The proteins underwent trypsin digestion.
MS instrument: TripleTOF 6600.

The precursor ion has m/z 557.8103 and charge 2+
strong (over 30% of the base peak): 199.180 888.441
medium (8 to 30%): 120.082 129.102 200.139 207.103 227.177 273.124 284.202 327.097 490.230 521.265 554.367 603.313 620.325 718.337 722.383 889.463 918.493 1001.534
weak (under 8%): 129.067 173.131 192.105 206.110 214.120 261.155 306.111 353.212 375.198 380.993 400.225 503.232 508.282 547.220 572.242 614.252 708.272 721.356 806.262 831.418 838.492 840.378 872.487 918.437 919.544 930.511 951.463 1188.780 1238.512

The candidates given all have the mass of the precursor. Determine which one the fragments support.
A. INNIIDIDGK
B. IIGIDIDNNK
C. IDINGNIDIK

B.

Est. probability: 0.99
Assigned peaks: y1-H2O at 129.10, a2 at 199.18, b2 at 227.18, y2 at 261.16, b3 at 284.20, y3 at 375.20, y4 at 490.23, y5 at 603.31, y6 at 718.34, y7 at 831.42, y8 at 888.44, b9-NH3 at 951.46, y9 at 1001.53